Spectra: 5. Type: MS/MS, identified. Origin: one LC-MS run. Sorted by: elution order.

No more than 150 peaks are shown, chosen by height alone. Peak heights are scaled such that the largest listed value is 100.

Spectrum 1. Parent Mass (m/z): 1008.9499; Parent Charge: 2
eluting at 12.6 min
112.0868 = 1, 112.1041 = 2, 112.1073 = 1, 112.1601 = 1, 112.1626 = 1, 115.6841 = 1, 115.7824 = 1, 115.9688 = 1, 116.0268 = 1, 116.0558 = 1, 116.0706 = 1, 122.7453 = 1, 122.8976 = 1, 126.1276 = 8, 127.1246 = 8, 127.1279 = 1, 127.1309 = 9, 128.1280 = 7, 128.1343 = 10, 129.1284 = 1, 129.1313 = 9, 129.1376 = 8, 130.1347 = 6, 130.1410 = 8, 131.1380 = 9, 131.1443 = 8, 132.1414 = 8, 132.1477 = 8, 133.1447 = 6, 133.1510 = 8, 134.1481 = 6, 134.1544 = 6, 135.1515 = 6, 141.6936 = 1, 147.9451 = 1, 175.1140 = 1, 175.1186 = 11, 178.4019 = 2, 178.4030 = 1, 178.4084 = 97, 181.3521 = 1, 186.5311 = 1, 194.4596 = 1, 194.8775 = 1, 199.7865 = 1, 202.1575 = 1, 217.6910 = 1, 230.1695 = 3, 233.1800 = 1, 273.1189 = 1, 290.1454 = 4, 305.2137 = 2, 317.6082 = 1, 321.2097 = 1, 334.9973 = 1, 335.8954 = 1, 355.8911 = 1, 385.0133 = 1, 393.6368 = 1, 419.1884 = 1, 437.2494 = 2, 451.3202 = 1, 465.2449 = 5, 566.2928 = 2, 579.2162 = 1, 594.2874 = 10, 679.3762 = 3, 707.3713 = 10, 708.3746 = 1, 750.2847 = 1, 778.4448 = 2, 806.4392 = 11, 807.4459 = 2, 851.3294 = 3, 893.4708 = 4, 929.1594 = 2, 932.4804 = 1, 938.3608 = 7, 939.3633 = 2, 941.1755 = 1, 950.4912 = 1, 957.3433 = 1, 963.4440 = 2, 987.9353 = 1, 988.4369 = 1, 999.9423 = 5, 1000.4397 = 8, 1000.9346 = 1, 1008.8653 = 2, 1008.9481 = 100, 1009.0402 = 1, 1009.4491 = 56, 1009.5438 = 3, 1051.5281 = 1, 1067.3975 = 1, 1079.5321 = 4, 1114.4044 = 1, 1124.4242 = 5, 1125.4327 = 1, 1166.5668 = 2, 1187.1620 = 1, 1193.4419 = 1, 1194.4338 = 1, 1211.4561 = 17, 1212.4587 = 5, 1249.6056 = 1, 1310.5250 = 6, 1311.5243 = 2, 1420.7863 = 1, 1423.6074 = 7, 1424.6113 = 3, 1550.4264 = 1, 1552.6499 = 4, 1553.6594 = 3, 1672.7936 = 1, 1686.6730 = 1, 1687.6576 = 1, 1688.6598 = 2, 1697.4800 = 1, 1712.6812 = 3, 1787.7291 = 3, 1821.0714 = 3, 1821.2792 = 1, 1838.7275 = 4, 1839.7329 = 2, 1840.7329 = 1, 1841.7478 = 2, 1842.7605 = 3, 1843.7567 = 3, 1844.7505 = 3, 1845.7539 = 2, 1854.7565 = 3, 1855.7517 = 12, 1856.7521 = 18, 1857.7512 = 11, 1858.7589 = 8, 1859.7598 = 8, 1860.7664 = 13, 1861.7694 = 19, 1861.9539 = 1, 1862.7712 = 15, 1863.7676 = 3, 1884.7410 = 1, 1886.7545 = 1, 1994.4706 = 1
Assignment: (tmtpro)-C(cam)ELVSGESTGNC(cam)EDR
Estimated probability: 99%
Competing matches: none
Error: +0.2 ppm
Bond coverage: 13 of 14
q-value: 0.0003
Species: Homo sapiens
Interpreted peaks: 112.0868 [imm(R-NH3)]; 126.1276 [reporter ion]; 127.1246 [reporter ion]; 127.1279 [reporter ion]; 127.1309 [reporter ion]; 128.1280 [reporter ion]; 128.1343 [reporter ion]; 129.1284 [reporter ion]; 129.1313 [reporter ion]; 129.1376 [reporter ion]; 130.1347 [reporter ion]; 130.1410 [reporter ion]; 131.1380 [reporter ion]; 131.1443 [reporter ion]; 132.1414 [reporter ion]; 132.1477 [reporter ion]; 133.1447 [reporter ion]; 133.1510 [reporter ion]; 134.1481 [reporter ion]; 134.1544 [reporter ion]; 135.1515 [reporter ion]; 175.1186 [y1]; 273.1189 [y2-NH3]; 290.1454 [y2]; 305.2137 [tag ion]; 419.1884 [y3]; 437.2494 [a1]; 465.2449 [b1]; 566.2928 [a2]; 579.2162 [y4]; 594.2874 [b2]; 679.3762 [a3]; 707.3713 [b3]; 708.3746 [b3 isotope]; 750.2847 [y6]; 778.4448 [a4]; 806.4392 [b4]; 807.4459 [b4 isotope]; 851.3294 [y7]; 893.4708 [b5]; 932.4804 [b6-H2O]; 938.3608 [y8]; 939.3633 [y8 isotope]; 950.4912 [b6]; 999.9423 [precursor-H2O++]; 1000.4397 [precursor-NH3++]; 1000.9346 [precursor-NH3++ isotope]; 1008.9481 [precursor++]; 1009.4491 [precursor++ isotope]; 1067.3975 [y9]; 1079.5321 [b7]; 1124.4242 [y10]; 1125.4327 [y10 isotope]; 1166.5668 [b8]; 1193.4419 [y11-H2O]; 1194.4338 [y11-NH3]; 1211.4561 [y11]; 1212.4587 [y11 isotope]; 1249.6056 [b9-H2O]; 1310.5250 [y12]; 1311.5243 [y12 isotope]; 1423.6074 [y13]; 1424.6113 [y13 isotope]; 1552.6499 [y14]; 1553.6594 [y14 isotope]; 1842.7605 [b14]; 1843.7567 [b14 isotope]; 1844.7505 [b14 2nd isotope]; 1845.7539 [b14 3rd isotope]

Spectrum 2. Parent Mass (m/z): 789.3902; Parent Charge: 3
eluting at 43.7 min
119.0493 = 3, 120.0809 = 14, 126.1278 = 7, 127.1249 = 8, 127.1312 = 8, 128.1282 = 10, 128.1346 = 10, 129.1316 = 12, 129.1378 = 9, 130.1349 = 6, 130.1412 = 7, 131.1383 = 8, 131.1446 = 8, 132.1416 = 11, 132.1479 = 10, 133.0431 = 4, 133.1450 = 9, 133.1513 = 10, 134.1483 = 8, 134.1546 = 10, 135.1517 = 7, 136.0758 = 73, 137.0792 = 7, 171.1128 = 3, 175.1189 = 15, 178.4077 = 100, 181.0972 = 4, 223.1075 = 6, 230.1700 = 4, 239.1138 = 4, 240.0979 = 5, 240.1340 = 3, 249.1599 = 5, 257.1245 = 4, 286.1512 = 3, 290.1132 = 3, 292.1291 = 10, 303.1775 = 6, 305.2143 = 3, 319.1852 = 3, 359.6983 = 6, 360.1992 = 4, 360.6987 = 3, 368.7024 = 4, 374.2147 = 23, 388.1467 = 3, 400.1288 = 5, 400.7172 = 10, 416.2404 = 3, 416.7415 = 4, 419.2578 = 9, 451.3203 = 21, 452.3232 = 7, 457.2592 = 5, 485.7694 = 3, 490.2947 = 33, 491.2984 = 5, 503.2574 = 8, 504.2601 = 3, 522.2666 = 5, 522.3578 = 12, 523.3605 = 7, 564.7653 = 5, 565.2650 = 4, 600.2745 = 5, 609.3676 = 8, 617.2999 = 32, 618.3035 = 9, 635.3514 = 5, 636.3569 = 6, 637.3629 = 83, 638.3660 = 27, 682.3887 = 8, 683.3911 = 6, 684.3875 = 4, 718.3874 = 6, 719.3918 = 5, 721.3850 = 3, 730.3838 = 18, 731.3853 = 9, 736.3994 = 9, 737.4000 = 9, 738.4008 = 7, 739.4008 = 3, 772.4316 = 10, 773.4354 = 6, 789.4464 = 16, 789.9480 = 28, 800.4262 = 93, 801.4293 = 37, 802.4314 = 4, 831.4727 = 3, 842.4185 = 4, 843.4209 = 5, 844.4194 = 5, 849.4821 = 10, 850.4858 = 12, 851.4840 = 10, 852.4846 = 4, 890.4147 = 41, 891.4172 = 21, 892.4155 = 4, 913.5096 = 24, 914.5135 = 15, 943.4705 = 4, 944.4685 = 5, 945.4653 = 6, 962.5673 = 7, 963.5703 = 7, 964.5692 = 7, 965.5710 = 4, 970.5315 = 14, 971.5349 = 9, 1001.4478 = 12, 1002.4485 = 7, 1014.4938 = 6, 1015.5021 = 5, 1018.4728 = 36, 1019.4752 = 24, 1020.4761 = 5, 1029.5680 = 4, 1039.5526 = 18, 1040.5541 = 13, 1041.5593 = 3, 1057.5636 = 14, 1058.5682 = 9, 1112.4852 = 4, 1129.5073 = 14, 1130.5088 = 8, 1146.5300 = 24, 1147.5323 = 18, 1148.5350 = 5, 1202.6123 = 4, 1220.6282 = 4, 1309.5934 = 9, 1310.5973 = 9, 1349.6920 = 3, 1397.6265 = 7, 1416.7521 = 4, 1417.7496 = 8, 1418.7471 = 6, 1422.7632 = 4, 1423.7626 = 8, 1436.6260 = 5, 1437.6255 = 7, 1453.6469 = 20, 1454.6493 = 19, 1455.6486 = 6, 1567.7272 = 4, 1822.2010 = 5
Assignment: (tmtpro)-NAFYIGSYQQC(cam)INEAQR
Estimated probability: 99%
Competing matches: none
Error: +1.8 ppm
Bond coverage: 16 of 16
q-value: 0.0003
Species: Homo sapiens
Interpreted peaks: 120.0809 [imm(F)]; 126.1278 [reporter ion]; 127.1249 [reporter ion]; 127.1312 [reporter ion]; 128.1282 [reporter ion]; 128.1346 [reporter ion]; 129.1316 [reporter ion]; 129.1378 [reporter ion]; 130.1349 [reporter ion]; 130.1412 [reporter ion]; 131.1383 [reporter ion]; 131.1446 [reporter ion]; 132.1416 [reporter ion]; 132.1479 [reporter ion]; 133.0431 [imm(C(cam))]; 133.1450 [reporter ion]; 133.1513 [reporter ion]; 134.1483 [reporter ion]; 134.1546 [reporter ion]; 135.1517 [reporter ion]; 136.0758 [imm(Y)]; 137.0792 [imm(Y) isotope]; 171.1128 [int IG]; 175.1189 [y1]; 257.1245 [int QQ]; 286.1512 [y2-NH3]; 292.1291 [int YQ]; 303.1775 [y2]; 305.2143 [tag ion]; 374.2147 [y3]; 419.2578 [b1]; 490.2947 [b2]; 491.2984 [b2 isotope]; 503.2574 [y4]; 504.2601 [y4 isotope]; 564.7653 [y9-H2O++]; 565.2650 [y9-H2O++ isotope]; 600.2745 [y5-NH3]; 609.3676 [a3]; 617.2999 [y5]; 618.3035 [y5 isotope]; 637.3629 [b3]; 638.3660 [b3 isotope]; 730.3838 [y6]; 731.3853 [y6 isotope]; 772.4316 [a4]; 773.4354 [a4 isotope]; 800.4262 [b4]; 801.4293 [b4 isotope]; 802.4314 [b4 2nd isotope]; 890.4147 [y7]; 891.4172 [y7 isotope]; 892.4155 [y7 2nd isotope]; 913.5096 [b5]; 914.5135 [b5 isotope]; 970.5315 [b6]; 971.5349 [b6 isotope]; 1001.4478 [y8-NH3]; 1002.4485 [y8-NH3 isotope]; 1018.4728 [y8]; 1019.4752 [y8 isotope]; 1020.4761 [y8 2nd isotope]; 1029.5680 [a7]; 1039.5526 [b7-H2O]; 1040.5541 [b7-H2O isotope]; 1041.5593 [b7-H2O 2nd isotope]; 1057.5636 [b7]; 1058.5682 [b7 isotope]; 1129.5073 [y9-NH3]; 1130.5088 [y9-NH3 isotope]; 1146.5300 [y9]; 1147.5323 [y9 isotope]; 1148.5350 [y9 2nd isotope]; 1202.6123 [b8-H2O]; 1220.6282 [b8]; 1309.5934 [y10]; 1310.5973 [y10 isotope]; 1436.6260 [y12-NH3]; 1437.6255 [y12-NH3 isotope]; 1453.6469 [y12]; 1454.6493 [y12 isotope]; 1455.6486 [y12 2nd isotope]
Probable co-eluting peptide: (tmtpro)-GC(cam)ITIIGGGDTATC(cam)C(cam)AK(tmtpro), 3+, precursor 788.41. Ions: 451.3203 [y1]; 522.2666 [b2]; 522.3578 [y2]; 635.3514 [b3]; 682.3887 [y3]; 736.3994 [b4]; 842.4185 [y4]; 849.4821 [b5]; 943.4705 [y5]; 962.5673 [b6]

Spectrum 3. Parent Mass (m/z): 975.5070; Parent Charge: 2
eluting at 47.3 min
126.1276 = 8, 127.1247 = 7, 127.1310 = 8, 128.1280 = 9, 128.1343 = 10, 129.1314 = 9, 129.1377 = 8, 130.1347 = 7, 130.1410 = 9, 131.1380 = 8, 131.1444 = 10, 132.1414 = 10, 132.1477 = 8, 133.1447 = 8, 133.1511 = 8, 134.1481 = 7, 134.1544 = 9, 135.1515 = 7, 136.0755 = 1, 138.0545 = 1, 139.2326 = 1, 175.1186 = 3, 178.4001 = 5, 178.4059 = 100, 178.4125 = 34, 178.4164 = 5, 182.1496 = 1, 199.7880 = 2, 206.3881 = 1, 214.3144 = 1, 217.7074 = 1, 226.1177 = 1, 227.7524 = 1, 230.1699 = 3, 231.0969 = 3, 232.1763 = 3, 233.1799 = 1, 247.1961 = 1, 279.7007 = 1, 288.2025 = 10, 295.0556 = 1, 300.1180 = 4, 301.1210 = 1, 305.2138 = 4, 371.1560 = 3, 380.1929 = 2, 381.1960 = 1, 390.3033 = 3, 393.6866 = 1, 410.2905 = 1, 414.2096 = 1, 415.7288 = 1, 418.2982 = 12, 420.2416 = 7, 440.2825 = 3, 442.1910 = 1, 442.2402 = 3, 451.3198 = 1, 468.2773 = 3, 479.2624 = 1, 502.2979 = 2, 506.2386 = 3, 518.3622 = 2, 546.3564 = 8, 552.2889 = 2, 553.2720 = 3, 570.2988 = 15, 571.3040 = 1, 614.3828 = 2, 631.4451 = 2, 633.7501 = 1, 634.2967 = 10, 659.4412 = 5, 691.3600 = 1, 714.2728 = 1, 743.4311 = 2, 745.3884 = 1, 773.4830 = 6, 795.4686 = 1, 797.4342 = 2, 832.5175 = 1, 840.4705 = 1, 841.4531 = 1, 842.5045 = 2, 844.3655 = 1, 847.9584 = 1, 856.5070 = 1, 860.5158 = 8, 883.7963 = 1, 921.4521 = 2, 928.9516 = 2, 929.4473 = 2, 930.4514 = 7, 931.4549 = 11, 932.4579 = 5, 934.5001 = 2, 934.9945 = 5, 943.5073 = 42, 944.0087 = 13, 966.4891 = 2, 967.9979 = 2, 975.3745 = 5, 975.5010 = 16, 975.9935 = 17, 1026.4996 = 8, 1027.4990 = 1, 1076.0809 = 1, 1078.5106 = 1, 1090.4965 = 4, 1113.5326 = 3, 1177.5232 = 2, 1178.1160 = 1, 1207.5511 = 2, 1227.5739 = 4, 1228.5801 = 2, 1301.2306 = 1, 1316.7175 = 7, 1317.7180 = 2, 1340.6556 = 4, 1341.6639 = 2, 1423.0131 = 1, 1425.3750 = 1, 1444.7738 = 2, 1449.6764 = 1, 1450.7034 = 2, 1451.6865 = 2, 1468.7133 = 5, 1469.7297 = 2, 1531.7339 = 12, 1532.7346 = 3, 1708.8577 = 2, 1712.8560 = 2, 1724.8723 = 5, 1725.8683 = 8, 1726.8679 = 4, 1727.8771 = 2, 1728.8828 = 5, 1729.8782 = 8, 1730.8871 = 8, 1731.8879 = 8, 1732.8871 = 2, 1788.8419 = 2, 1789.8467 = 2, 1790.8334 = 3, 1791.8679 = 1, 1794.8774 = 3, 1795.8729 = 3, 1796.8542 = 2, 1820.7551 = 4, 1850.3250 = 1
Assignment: (tmtpro)-LQINSPPFDQPM(ox)SR
Estimated probability: 99%
Competing matches: none
Error: -0.4 ppm
Bond coverage: 8 of 13
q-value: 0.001
Species: Homo sapiens
Interpreted peaks: 126.1276 [reporter ion]; 127.1247 [reporter ion]; 127.1310 [reporter ion]; 128.1280 [reporter ion]; 128.1343 [reporter ion]; 129.1314 [reporter ion]; 129.1377 [reporter ion]; 130.1347 [reporter ion]; 130.1410 [reporter ion]; 131.1380 [reporter ion]; 131.1444 [reporter ion]; 132.1414 [reporter ion]; 132.1477 [reporter ion]; 133.1447 [reporter ion]; 133.1511 [reporter ion]; 134.1481 [reporter ion]; 134.1544 [reporter ion]; 135.1515 [reporter ion]; 175.1186 [y1]; 305.2138 [tag ion]; 390.3033 [a1]; 418.2982 [b1]; 442.2402 [y4-CH4SO]; 506.2386 [y4]; 518.3622 [a2]; 546.3564 [b2]; 570.2988 [y5-CH4SO]; 571.3040 [y5-CH4SO isotope]; 631.4451 [a3]; 634.2967 [y5]; 659.4412 [b3]; 773.4830 [b4]; 832.5175 [a5]; 842.5045 [b5-H2O]; 860.5158 [b5]; 929.4473 [y8-CH4SO]; 943.5073 [precursor-CH4SO++]; 944.0087 [precursor-CH4SO++ isotope]; 975.5010 [precursor++]; 1026.4996 [y9-CH4SO]; 1027.4990 [y9-CH4SO isotope]; 1090.4965 [y9]; 1113.5326 [y10-CH4SO]; 1177.5232 [y10]; 1227.5739 [y11-CH4SO]; 1228.5801 [y11-CH4SO isotope]; 1316.7175 [b9]; 1317.7180 [b9 isotope]; 1340.6556 [y12-CH4SO]; 1341.6639 [y12-CH4SO isotope]; 1444.7738 [b10]; 1468.7133 [y13-CH4SO]

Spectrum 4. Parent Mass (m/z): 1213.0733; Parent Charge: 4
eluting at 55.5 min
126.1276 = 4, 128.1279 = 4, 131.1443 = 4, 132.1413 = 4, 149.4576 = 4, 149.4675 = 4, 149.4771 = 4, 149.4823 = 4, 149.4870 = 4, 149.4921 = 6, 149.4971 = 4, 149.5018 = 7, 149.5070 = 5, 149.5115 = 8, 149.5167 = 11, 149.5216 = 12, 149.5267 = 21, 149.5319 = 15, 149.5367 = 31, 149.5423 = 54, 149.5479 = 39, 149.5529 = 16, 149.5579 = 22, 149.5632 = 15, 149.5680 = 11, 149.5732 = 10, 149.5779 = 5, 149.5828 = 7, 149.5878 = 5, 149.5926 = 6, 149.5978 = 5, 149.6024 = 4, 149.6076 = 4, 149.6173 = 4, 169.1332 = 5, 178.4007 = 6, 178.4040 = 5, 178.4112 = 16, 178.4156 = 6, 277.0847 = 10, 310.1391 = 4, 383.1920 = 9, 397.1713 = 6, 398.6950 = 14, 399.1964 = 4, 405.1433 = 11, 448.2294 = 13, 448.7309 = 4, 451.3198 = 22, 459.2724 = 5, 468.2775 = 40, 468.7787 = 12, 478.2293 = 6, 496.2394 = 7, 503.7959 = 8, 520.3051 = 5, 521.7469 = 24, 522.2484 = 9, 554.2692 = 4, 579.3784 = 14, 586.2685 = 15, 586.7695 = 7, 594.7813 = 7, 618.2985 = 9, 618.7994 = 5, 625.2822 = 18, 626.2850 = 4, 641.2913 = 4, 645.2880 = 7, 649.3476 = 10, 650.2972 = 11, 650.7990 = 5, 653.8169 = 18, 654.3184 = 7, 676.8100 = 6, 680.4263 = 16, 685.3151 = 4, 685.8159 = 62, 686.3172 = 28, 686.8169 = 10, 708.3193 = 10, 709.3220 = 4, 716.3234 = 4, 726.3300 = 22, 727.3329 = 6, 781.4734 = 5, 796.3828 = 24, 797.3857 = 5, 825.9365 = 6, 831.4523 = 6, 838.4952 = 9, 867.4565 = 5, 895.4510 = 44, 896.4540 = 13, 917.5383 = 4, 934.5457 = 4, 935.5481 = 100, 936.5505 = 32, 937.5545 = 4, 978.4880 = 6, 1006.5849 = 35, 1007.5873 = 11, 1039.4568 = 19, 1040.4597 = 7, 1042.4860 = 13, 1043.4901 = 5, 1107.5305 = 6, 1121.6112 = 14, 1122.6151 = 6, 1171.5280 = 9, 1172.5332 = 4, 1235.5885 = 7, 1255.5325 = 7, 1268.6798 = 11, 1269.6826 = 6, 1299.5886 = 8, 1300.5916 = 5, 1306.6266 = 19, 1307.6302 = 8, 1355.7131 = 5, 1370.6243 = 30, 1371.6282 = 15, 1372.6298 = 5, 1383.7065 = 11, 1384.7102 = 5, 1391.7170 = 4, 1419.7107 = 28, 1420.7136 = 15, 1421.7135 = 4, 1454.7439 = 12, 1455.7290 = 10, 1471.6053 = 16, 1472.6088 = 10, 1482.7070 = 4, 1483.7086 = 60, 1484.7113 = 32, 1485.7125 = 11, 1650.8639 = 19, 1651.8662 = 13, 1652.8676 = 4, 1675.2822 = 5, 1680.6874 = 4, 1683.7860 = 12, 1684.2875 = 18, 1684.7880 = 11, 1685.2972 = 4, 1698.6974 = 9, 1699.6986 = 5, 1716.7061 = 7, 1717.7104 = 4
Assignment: (tmtpro)-SQEM(ox)VM(ox)EQAIPPDSVETPTDSETDGSTPVADFDAPGTTQK(tmtpro)
Estimated probability: 99%
Competing matches: none
Error: +0.5 ppm
Bond coverage: 21 of 39
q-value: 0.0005
Species: Homo sapiens
Interpreted peaks: 126.1276 [reporter ion]; 128.1279 [reporter ion]; 131.1443 [reporter ion]; 132.1413 [reporter ion]; 277.0847 [int EM(ox)]; 310.1391 [int PPD]; 383.1920 [int PVAD]; 397.1713 [int PPDS]; 405.1433 [int QEM(ox)]; 451.3198 [y1]; 459.2724 [y6-H2O++]; 468.2775 [y6++]; 468.7787 [y6++ isotope]; 496.2394 [int PPDSV]; 503.7959 [y7++]; 520.3051 [b2]; 579.3784 [y2]; 625.2822 [int PPDSVE]; 626.2850 [int PPDSVE isotope]; 645.2880 [int PVADFD]; 649.3476 [b3]; 680.4263 [y3]; 781.4734 [y4]; 796.3828 [b4]; 797.3857 [b4 isotope]; 825.9365 [y13++]; 831.4523 [b5-CH4SO]; 838.4952 [y5]; 867.4565 [y14-H2O++]; 895.4510 [b5]; 896.4540 [b5 isotope]; 917.5383 [y6-H2O]; 935.5481 [y6]; 936.5505 [y6 isotope]; 937.5545 [y6 2nd isotope]; 978.4880 [b6-CH4SO]; 1006.5849 [y7]; 1007.5873 [y7 isotope]; 1042.4860 [b6]; 1043.4901 [b6 isotope]; 1107.5305 [b7-CH4SO]; 1121.6112 [y8]; 1122.6151 [y8 isotope]; 1171.5280 [b7]; 1172.5332 [b7 isotope]; 1235.5885 [b8-CH4SO]; 1268.6798 [y9]; 1269.6826 [y9 isotope]; 1299.5886 [b8]; 1300.5916 [b8 isotope]; 1306.6266 [b9-CH4SO]; 1307.6302 [b9-CH4SO isotope]; 1370.6243 [b9]; 1371.6282 [b9 isotope]; 1372.6298 [b9 2nd isotope]; 1383.7065 [y10]; 1384.7102 [y10 isotope]; 1419.7107 [b10-CH4SO]; 1420.7136 [b10-CH4SO isotope]; 1421.7135 [b10-CH4SO 2nd isotope]; 1454.7439 [y11]; 1483.7086 [b10]; 1484.7113 [b10 isotope]; 1485.7125 [b10 2nd isotope]; 1650.8639 [y13]; 1651.8662 [y13 isotope]; 1652.8676 [y13 2nd isotope]; 1683.7860 [y30++]; 1684.2875 [y30++ isotope]; 1684.7880 [y30++ 2nd isotope]; 1685.2972 [y30++ 3rd isotope]

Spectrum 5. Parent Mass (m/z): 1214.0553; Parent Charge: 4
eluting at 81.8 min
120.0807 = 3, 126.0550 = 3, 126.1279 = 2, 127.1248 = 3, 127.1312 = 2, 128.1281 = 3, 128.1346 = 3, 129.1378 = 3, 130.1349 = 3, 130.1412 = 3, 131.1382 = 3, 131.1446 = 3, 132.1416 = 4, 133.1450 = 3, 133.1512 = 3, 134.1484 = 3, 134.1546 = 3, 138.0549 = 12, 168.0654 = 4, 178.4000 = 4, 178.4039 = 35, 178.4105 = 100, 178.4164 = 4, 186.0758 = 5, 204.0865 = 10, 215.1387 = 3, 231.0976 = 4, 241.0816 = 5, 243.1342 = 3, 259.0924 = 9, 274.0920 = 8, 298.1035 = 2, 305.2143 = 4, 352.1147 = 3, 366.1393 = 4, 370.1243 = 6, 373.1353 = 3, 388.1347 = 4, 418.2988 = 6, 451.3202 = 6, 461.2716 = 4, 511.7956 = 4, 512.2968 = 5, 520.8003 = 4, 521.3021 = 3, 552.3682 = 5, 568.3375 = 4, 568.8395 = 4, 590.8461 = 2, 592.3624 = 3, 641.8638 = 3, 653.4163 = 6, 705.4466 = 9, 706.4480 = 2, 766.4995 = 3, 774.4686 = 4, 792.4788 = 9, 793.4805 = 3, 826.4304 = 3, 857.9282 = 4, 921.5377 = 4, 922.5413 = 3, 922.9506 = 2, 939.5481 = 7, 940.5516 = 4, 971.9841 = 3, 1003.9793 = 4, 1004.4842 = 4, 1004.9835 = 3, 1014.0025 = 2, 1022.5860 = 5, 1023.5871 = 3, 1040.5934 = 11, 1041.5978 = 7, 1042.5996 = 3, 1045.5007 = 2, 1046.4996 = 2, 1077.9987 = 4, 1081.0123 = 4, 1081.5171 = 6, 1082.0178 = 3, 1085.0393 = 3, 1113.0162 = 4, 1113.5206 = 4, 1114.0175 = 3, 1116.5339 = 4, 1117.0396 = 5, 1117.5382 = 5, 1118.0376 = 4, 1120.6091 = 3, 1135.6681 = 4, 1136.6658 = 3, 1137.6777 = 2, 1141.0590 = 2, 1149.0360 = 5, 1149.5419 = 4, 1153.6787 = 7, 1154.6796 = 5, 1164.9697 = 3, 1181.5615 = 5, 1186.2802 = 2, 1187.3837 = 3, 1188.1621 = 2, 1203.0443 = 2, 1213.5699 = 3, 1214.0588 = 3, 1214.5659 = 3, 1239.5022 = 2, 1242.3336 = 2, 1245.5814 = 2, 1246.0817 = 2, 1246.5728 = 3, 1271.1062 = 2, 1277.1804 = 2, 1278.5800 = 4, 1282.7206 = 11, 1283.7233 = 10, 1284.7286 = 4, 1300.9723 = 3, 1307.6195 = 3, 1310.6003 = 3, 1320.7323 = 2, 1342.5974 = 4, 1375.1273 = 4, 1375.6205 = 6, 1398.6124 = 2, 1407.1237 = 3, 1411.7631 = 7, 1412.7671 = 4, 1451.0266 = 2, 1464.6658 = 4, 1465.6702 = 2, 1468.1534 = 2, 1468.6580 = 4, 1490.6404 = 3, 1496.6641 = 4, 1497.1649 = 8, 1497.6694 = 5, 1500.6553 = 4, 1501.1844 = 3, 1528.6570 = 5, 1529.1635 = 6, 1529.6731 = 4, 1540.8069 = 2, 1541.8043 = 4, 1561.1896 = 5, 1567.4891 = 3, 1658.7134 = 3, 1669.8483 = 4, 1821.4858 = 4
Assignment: (tmtpro)-ISSLSFTLEEEEEGGEEEEEAAM(ox)YEEEM(ox)EREEITTK(tmtpro)
Estimated probability: 99%
Competing matches: none
Error: -1.1 ppm
Bond coverage: 19 of 35
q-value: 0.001
Species: Homo sapiens
Interpreted peaks: 120.0807 [imm(F)]; 126.1279 [reporter ion]; 127.1248 [reporter ion]; 127.1312 [reporter ion]; 128.1281 [reporter ion]; 128.1346 [reporter ion]; 129.1378 [reporter ion]; 130.1349 [reporter ion]; 130.1412 [reporter ion]; 131.1382 [reporter ion]; 131.1446 [reporter ion]; 132.1416 [reporter ion]; 133.1450 [reporter ion]; 133.1512 [reporter ion]; 134.1484 [reporter ion]; 134.1546 [reporter ion]; 305.2143 [tag ion]; 370.1243 [int EEE-H2O]; 373.1353 [int EEGG]; 388.1347 [int EEE]; 418.2988 [b1]; 451.3202 [y1]; 552.3682 [y2]; 590.8461 [y7++]; 592.3624 [b3]; 653.4163 [y3]; 705.4466 [b4]; 706.4480 [b4 isotope]; 766.4995 [y4]; 774.4686 [b5-H2O]; 792.4788 [b5]; 793.4805 [b5 isotope]; 857.9282 [y11++]; 921.5377 [b6-H2O]; 922.5413 [b6-H2O isotope]; 939.5481 [b6]; 940.5516 [b6 isotope]; 971.9841 [y13-CH4SO++]; 1003.9793 [y13++]; 1004.4842 [y13++ isotope]; 1004.9835 [y13++ 2nd isotope]; 1022.5860 [b7-H2O]; 1023.5871 [b7-H2O isotope]; 1040.5934 [b7]; 1041.5978 [b7 isotope]; 1042.5996 [b7 2nd isotope]; 1081.0123 [y15-CH4SO++]; 1081.5171 [y15-CH4SO++ isotope]; 1082.0178 [y15-CH4SO++ 2nd isotope]; 1113.0162 [y15++]; 1113.5206 [y15++ isotope]; 1114.0175 [y15++ 2nd isotope]; 1135.6681 [b8-H2O]; 1136.6658 [b8-H2O isotope]; 1137.6777 [b8-H2O 2nd isotope]; 1153.6787 [b8]; 1154.6796 [b8 isotope]; 1214.0588 [precursor++++]; 1282.7206 [b9]; 1283.7233 [b9 isotope]; 1284.7286 [b9 2nd isotope]; 1411.7631 [b10]; 1412.7671 [b10 isotope]; 1490.6404 [y22-H2O++]; 1540.8069 [b11]; 1541.8043 [b11 isotope]; 1669.8483 [b12]

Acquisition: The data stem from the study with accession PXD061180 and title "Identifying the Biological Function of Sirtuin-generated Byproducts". The sample analysed here came from Homo sapiens. HCT116 NP-40 lysates treated 30 min with 1 mM metabolite or water, heated 48-58 °C, soluble fraction pooled, SP3 trypsin/LysC digestion, TMTpro labelling, basic RP fractionation (12 fractions), nanoLC-MS/MS on Orbitrap Fusion Lumos, HCD MS2. Protein cleavage by trypsin. The instrument was Orbitrap Fusion Lumos, and the fragmentation method was HCD.